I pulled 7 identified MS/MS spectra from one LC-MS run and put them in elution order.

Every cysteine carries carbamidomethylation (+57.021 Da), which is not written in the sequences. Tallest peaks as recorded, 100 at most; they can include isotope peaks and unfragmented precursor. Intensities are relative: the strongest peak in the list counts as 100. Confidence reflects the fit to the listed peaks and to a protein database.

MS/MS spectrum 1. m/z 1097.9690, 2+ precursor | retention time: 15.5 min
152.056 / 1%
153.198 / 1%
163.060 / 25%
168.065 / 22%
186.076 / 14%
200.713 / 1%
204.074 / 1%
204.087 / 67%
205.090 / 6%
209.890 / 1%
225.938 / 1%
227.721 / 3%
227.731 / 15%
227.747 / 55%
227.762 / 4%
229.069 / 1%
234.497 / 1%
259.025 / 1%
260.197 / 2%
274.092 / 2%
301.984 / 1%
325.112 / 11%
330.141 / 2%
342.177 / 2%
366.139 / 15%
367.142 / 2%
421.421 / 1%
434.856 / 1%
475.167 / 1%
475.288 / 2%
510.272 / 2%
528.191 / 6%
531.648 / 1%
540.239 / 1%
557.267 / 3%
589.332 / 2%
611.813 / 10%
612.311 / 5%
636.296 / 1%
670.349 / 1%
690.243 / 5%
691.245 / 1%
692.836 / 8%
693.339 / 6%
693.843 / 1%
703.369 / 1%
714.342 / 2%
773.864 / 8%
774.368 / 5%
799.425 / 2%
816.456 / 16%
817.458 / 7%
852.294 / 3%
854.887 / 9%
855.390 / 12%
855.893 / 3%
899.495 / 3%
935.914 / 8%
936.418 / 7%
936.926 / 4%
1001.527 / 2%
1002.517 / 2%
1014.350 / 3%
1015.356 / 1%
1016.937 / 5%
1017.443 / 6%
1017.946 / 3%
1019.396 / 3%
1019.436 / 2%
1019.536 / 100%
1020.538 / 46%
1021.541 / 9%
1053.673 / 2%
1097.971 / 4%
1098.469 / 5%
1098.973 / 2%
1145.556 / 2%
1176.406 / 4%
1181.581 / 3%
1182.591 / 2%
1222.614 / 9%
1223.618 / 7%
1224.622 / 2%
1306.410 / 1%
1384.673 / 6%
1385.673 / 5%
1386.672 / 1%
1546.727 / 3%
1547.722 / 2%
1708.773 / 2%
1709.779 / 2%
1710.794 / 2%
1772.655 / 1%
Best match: LN(+1378.48)NSQIK
Conf.: 90%
Monoisotopic mass: 2193.9258 Da
Share of listed intensity explained: 68%
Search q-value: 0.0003
Peak identities: y2+ 260.197, y4+ 475.288, y5+ 589.332, y6+ 703.369, b3+ 342.177, b5+ 557.267, b6+ 670.349, b5-NH3+ 540.239, ox HexNAc-2H2O 168.065, ox HexNAc-H2O 186.076, ox HexNAc 204.087, ox HexHexNAc 366.139, Y1++ 510.272, ox Hex2HexNAc 528.191, Y2++ 611.813, Y3++ 692.836, Y4++ 773.864, Y0+ 816.456, Y5++ 854.887, Y1+ 1019.536, Y2+ 1222.614, Y3+ 1384.673, Y4+ 1546.727, Y5+ 1708.773, precursor++ 1097.971, int NSQ 330.141, ox HexNAc isotope 205.090, ox HexHexNAc isotope 367.142, Y2++ isotope 612.311, Y3++ isotope 693.339, Y3++ 2nd isotope 693.843, Y4++ isotope 774.368, Y0+ isotope 817.458, Y5++ isotope 855.390, Y5++ 2nd isotope 855.893, Y1+ isotope 1020.538, Y1+ 2nd isotope 1021.541, precursor++ isotope 1098.469, precursor++ 2nd isotope 1098.973, Y2+ isotope 1223.618, Y2+ 2nd isotope 1224.622, Y3+ isotope 1385.673, Y3+ 2nd isotope 1386.672, Y4+ isotope 1547.722, Y5+ isotope 1709.779, Y5+ 2nd isotope 1710.794

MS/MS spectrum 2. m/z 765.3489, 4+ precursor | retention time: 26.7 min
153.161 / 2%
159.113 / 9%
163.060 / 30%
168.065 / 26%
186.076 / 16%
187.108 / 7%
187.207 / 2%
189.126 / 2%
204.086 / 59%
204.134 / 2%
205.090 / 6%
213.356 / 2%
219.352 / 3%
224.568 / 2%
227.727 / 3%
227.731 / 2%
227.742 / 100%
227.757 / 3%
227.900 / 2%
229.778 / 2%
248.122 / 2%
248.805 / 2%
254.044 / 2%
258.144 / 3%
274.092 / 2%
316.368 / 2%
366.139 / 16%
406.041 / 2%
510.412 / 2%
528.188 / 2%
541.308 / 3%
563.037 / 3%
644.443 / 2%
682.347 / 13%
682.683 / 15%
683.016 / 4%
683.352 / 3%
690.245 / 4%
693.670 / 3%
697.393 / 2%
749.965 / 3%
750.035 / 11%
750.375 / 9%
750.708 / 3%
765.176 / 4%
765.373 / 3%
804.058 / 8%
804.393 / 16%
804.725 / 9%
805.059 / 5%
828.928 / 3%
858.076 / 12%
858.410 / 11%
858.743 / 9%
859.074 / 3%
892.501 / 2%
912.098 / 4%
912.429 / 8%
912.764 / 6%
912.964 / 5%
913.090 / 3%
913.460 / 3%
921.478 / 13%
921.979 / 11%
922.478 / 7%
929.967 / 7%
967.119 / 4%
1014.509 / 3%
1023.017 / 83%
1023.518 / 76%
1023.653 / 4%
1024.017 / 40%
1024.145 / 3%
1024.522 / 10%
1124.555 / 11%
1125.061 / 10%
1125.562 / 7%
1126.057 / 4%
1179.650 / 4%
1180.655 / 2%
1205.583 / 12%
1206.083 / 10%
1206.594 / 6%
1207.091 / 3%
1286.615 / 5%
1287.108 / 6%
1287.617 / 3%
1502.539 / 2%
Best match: SVAQN(+1216.42)YSSITHLHSIGK
Conf.: 90%
Monoisotopic mass: 3057.3660 Da
Share of listed intensity explained: 73%
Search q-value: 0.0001
Peak identities: y2+ 204.134, y3++ 159.113, y5+ 541.308, y8+ 892.501, y11+ 1179.650, b2+ 187.108, b3+ 258.144, ox HexNAc-2H2O 168.065, ox HexNAc-H2O 186.076, ox HexNAc 204.086, ox HexHexNAc 366.139, ox Hex2HexNAc 528.188, Y1+++ 682.347, Y2+++ 750.035, Y3+++ 804.058, Y4+++ 858.076, Y5+++ 912.098, Y0++ 921.478, Y1++ 1023.017, Y2++ 1124.555, Y3++ 1205.583, Y4++ 1286.615, ox HexNAc isotope 205.090, Y1+++ isotope 682.683, Y1+++ 2nd isotope 683.016, Y1+++ 3rd isotope 683.352, Y2+++ isotope 750.375, Y2+++ 2nd isotope 750.708, Y3+++ isotope 804.393, Y3+++ 2nd isotope 804.725, Y3+++ 3rd isotope 805.059, Y4+++ isotope 858.410, Y4+++ 2nd isotope 858.743, Y4+++ 3rd isotope 859.074, Y5+++ isotope 912.429, Y5+++ 2nd isotope 912.764, Y5+++ 3rd isotope 913.090, Y0++ isotope 921.979, Y0++ 2nd isotope 922.478, Y1++ isotope 1023.518, Y1++ 2nd isotope 1024.017, Y1++ 3rd isotope 1024.522, Y2++ isotope 1125.061, Y2++ 2nd isotope 1125.562, Y2++ 3rd isotope 1126.057, y11+ isotope 1180.655, Y3++ isotope 1206.083, Y3++ 2nd isotope 1206.594, Y3++ 3rd isotope 1207.091, Y4++ isotope 1287.108, Y4++ 2nd isotope 1287.617

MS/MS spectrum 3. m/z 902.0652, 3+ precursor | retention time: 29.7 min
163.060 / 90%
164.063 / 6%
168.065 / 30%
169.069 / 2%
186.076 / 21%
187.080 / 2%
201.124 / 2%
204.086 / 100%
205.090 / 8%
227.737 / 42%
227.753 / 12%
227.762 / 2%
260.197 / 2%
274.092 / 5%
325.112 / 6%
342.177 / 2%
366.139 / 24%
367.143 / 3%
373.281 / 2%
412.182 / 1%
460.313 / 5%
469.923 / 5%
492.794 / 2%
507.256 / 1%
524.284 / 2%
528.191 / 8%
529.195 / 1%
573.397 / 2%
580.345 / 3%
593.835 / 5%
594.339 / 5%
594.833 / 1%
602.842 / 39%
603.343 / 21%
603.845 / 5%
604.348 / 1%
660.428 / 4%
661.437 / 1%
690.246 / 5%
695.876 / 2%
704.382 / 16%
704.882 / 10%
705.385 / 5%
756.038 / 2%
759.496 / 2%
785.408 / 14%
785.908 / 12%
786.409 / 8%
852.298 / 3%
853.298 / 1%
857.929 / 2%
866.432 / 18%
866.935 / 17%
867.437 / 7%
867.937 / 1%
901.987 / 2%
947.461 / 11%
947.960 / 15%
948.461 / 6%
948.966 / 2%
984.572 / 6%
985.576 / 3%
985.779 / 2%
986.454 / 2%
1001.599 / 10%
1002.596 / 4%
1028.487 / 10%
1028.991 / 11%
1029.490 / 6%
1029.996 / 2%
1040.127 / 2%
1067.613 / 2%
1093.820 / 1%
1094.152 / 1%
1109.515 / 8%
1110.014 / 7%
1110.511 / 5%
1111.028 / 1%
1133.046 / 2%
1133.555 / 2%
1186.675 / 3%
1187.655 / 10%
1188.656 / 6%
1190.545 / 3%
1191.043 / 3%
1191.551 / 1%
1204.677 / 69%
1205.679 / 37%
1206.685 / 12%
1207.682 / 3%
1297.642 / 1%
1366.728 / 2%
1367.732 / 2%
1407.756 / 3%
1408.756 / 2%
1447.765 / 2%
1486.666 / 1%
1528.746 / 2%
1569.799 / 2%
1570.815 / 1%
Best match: QNVSLSILK, glycosylated (about 1703 Da of glycan, composition uncertain)
Conf.: 90%
Peak identities: y2+ 260.197, y3+ 373.281, y4+ 460.313, y5+ 573.397, y6+ 660.428, y7+ 759.496, b3+ 342.177, b4-NH3+ 412.182, b5-H2O+ 524.284, ox HexNAc-2H2O 168.065, ox HexNAc-H2O 186.076, ox HexNAc 204.086, ox HexHexNAc 366.139, Y2+++ 469.923, ox Hex2HexNAc 528.191, Y1++ 602.842, Y2++ 704.382, Y3++ 785.408, Y4++ 866.432, Y5++ 947.461, Y0+ 1001.599, Y1+ 1204.677, Y2+ 1407.756, Y3+ 1569.799, int SL 201.124, ox HexNAc-2H2O isotope 169.069, ox HexNAc-H2O isotope 187.080, ox HexNAc isotope 205.090, ox HexHexNAc isotope 367.143, ox Hex2HexNAc isotope 529.195, Y1++ isotope 603.343, Y1++ 2nd isotope 603.845, Y1++ 3rd isotope 604.348, y6+ isotope 661.437, Y2++ isotope 704.882, Y2++ 2nd isotope 705.385, Y3++ isotope 785.908, Y3++ 2nd isotope 786.409, Y4++ isotope 866.935, Y4++ 2nd isotope 867.437, Y4++ 3rd isotope 867.937, Y5++ isotope 947.960, Y5++ 2nd isotope 948.461, Y5++ 3rd isotope 948.966, Y0+ isotope 1002.596, Y1+ isotope 1205.679, Y1+ 2nd isotope 1206.685, Y1+ 3rd isotope 1207.682, Y2+ isotope 1408.756, Y3+ isotope 1570.815

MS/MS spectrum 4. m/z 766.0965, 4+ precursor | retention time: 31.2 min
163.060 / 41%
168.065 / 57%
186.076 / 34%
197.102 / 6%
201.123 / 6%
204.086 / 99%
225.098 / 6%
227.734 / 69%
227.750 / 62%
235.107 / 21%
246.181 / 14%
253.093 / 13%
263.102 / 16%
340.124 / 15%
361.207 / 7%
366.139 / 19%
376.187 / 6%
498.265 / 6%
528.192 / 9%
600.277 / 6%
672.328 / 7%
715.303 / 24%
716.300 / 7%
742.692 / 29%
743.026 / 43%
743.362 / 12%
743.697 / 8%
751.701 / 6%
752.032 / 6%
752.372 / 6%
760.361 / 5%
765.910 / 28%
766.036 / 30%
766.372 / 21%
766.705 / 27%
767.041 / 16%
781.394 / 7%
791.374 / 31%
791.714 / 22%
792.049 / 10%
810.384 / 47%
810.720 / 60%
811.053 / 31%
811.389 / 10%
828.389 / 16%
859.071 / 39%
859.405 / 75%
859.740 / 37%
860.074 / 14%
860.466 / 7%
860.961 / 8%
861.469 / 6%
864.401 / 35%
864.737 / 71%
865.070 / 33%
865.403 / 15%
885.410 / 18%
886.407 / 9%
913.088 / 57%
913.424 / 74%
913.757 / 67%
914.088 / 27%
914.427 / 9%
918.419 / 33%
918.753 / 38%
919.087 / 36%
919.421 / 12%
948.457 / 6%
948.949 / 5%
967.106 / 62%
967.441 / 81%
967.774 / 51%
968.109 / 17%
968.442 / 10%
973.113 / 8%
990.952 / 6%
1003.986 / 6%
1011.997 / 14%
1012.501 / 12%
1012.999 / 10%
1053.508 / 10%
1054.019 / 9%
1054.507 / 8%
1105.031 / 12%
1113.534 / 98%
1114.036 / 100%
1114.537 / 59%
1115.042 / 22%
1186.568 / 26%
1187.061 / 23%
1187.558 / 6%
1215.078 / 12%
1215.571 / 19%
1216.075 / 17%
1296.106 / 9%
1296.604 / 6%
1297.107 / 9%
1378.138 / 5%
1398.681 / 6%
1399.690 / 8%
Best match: DFISHDLGPALAN(+1038.38)SSHDVK
Conf.: 90%
Monoisotopic mass: 3060.3558 Da
Share of listed intensity explained: 61%
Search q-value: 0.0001
Peak identities: y2+ 246.181, y3+ 361.207, y4+ 498.265, y6+ 672.328, b2+ 263.102, b3+ 376.187, b5+ 600.277, b6+ 715.303, b7+ 828.389, b8+ 885.410, b10+ 1053.508, b7-H2O+ 810.384, a2+ 235.107, ox HexNAc-2H2O 168.065, ox HexNAc-H2O 186.076, ox HexNAc 204.086, ox HexHexNAc 366.139, ox Hex2HexNAc 528.192, Y1+++ 742.692, Y1+Fuc+++ 791.374, Y2+Fuc+++ 859.071, Y3+++ 864.401, Y4+++ 918.419, Y0++ 1011.997, Y1++ 1113.534, Y1+Fuc++ 1186.568, Y2++ 1215.078, Y3++ 1296.106, int SH-CO 197.102, int IS 201.123, int SH 225.098, int HD 253.093, int SHD 340.124, b6+ isotope 716.300, Y1+++ isotope 743.026, Y1+++ 2nd isotope 743.362, Y1+++ 3rd isotope 743.697, Y1+Fuc+++ isotope 791.714, Y1+Fuc+++ 2nd isotope 792.049, b7-H2O+ isotope 811.389, Y2+Fuc+++ isotope 859.405, Y2+Fuc+++ 2nd isotope 859.740, Y2+Fuc+++ 3rd isotope 860.074, Y3+++ isotope 864.737, Y3+++ 2nd isotope 865.070, Y3+++ 3rd isotope 865.403, b8+ isotope 886.407, Y4+++ isotope 918.753, Y4+++ 2nd isotope 919.087, Y4+++ 3rd isotope 919.421, Y0++ isotope 1012.501, Y0++ 2nd isotope 1012.999, b10+ isotope 1054.507, Y1++ isotope 1114.036, Y1++ 2nd isotope 1114.537, Y1++ 3rd isotope 1115.042, Y1+Fuc++ isotope 1187.061, Y1+Fuc++ 2nd isotope 1187.558, Y2++ isotope 1215.571, Y2++ 2nd isotope 1216.075, Y3++ isotope 1296.604, Y3++ 2nd isotope 1297.107

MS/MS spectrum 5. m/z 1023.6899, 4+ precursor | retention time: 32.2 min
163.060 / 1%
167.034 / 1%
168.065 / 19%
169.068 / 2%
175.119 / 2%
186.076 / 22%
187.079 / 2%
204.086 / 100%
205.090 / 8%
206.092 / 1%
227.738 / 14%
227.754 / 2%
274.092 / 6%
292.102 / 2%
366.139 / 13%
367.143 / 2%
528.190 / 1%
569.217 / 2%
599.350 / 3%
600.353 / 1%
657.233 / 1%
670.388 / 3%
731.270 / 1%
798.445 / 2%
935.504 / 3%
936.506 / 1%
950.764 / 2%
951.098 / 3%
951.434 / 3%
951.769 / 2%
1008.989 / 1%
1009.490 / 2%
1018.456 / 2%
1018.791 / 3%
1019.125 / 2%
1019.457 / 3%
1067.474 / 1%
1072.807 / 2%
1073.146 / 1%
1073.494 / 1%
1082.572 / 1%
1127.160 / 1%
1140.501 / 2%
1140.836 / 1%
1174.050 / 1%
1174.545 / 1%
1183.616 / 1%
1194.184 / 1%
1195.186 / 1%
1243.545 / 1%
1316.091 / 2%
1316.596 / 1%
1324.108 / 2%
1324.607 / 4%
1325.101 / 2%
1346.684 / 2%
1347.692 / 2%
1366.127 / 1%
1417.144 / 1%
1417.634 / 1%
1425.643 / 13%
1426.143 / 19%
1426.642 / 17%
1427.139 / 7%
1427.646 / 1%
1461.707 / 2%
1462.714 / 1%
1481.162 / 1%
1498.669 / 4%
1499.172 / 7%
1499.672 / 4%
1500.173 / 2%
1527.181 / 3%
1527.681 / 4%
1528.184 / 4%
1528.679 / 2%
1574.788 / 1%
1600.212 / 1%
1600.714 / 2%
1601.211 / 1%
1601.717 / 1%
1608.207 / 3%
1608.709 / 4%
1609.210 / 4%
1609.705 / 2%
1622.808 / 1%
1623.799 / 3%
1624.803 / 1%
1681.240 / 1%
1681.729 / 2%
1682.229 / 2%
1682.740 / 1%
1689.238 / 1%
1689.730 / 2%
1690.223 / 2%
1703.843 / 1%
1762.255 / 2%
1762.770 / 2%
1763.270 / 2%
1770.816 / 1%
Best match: ANDSDQGANAEIDYTFHQAPEVVR carrying about 1445 Da of N-glycan of unsettled composition
Conf.: 90%
Peak identities: y1+ 175.119, y5+ 599.350, y6+ 670.388, y7+ 798.445, y8+ 935.504, y9+ 1082.572, y10+ 1183.616, y11+ 1346.684, y12+ 1461.707, y13+ 1574.788, y14+ 1703.843, y18++ 1008.989, y21++ 1174.050, ox HexNAc-2H2O 168.065, ox HexNAc-H2O 186.076, ox HexNAc 204.086, ox HexHexNAc 366.139, ox Hex2HexNAc 528.190, Y1+++ 950.764, Y2+++ 1018.456, Y0++ 1324.108, Y1++ 1425.643, Y1+Fuc++ 1498.669, Y2++ 1527.181, Y2+Fuc++ 1600.212, Y3++ 1608.207, Y4++ 1689.238, ox HexNAc-2H2O isotope 169.068, ox HexNAc-H2O isotope 187.079, ox HexNAc isotope 205.090, ox HexNAc 2nd isotope 206.092, ox HexHexNAc isotope 367.143, y5+ isotope 600.353, y8+ isotope 936.506, Y1+++ isotope 951.098, Y1+++ 2nd isotope 951.434, Y1+++ 3rd isotope 951.769, y18++ isotope 1009.490, Y2+++ isotope 1018.791, Y2+++ 2nd isotope 1019.125, Y2+++ 3rd isotope 1019.457, y21++ isotope 1174.545, Y0++ isotope 1324.607, Y0++ 2nd isotope 1325.101, y11+ isotope 1347.692, Y1++ isotope 1426.143, Y1++ 2nd isotope 1426.642, Y1++ 3rd isotope 1427.139, y12+ isotope 1462.714, Y1+Fuc++ isotope 1499.172, Y1+Fuc++ 2nd isotope 1499.672, Y1+Fuc++ 3rd isotope 1500.173, Y2++ isotope 1527.681, Y2++ 2nd isotope 1528.184, Y2++ 3rd isotope 1528.679, Y2+Fuc++ isotope 1600.714, Y2+Fuc++ 2nd isotope 1601.211, Y2+Fuc++ 3rd isotope 1601.717, Y3++ isotope 1608.709, Y3++ 2nd isotope 1609.210, Y3++ 3rd isotope 1609.705, Y4++ isotope 1689.730, Y4++ 2nd isotope 1690.223

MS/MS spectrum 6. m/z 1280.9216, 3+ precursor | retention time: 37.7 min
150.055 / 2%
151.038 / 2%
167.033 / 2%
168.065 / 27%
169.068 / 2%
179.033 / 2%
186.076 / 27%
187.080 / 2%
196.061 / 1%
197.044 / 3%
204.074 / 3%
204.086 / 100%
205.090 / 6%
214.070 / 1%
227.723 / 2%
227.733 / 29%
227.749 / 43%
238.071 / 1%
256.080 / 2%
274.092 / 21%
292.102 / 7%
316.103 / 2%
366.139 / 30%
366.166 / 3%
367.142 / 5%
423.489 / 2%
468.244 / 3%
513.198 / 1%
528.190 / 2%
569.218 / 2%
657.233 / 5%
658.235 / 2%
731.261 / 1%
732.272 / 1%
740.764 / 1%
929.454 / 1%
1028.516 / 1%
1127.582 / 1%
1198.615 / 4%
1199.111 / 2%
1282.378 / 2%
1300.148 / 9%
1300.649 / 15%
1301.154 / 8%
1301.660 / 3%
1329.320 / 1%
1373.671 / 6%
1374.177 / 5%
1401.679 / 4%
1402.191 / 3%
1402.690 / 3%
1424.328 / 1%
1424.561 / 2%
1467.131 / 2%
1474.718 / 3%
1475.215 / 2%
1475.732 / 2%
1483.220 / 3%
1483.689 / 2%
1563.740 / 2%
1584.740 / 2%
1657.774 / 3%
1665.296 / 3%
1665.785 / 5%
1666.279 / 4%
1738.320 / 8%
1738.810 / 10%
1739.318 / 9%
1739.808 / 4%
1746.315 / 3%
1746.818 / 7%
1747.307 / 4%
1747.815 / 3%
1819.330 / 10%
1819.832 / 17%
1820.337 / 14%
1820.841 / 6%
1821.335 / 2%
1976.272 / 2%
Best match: YIITWDHVVALSNESTVTGYK with an N-glycan of about 1445 Da, composition not settled
Conf.: 90%
Peak identities: y4+ 468.244, b7+ 929.454, b8+ 1028.516, b9+ 1127.582, b10+ 1198.615, ox HexNAc-2H2O 168.065, ox HexNAc-H2O 186.076, ox HexNAc 204.086, ox HexHexNAc 366.139, ox Hex2HexNAc 528.190, Y1++ 1300.148, Y2++ 1401.679, Y2+Fuc++ 1474.718, Y4++ 1563.740, ox HexNAc-2H2O isotope 169.068, ox HexNAc-H2O isotope 187.080, ox HexNAc isotope 205.090, ox HexHexNAc isotope 367.142, Y1++ isotope 1300.649, Y1++ 2nd isotope 1301.154, Y1++ 3rd isotope 1301.660, Y2++ isotope 1402.191, Y2++ 2nd isotope 1402.690, Y2+Fuc++ isotope 1475.215

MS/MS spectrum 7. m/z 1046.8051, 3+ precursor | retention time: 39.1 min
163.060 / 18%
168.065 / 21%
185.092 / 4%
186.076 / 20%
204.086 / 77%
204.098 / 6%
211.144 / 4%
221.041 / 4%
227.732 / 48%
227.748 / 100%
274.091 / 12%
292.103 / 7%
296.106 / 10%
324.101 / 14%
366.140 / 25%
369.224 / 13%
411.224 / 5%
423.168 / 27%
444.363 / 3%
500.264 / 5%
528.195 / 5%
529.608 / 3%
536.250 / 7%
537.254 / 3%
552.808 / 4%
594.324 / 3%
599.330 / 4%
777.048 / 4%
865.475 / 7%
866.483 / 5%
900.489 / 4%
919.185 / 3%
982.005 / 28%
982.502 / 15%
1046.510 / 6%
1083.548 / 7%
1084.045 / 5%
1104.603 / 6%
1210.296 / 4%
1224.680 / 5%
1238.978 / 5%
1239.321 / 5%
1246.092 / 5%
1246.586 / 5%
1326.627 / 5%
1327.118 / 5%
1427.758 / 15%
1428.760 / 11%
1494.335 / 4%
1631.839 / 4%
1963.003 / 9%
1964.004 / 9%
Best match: CYVIPLNTSIVMPPR with an N-glycan of about 1378 Da, composition not settled
Conf.: 90%
Peak identities: y3+ 369.224, y4+ 500.264, y5+ 599.330, y8+ 900.489, y11+ 1224.680, b2+ 324.101, b3+ 423.168, b4+ 536.250, a2+ 296.106, ox HexNAc-2H2O 168.065, ox HexNAc-H2O 186.076, ox HexNAc 204.086, ox HexHexNAc 366.140, ox Hex2HexNAc 528.195, Y1++ 982.005, Y2++ 1083.548, Y5++ 1326.627, Y1+ 1963.003, int IP 211.144, b4+ isotope 537.254, Y1++ isotope 982.502, Y2++ isotope 1084.045, Y5++ isotope 1327.118, Y1+ isotope 1964.004

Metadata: The protein sample was treated with trypsin for digestion. Peptide fragmentation: HCD.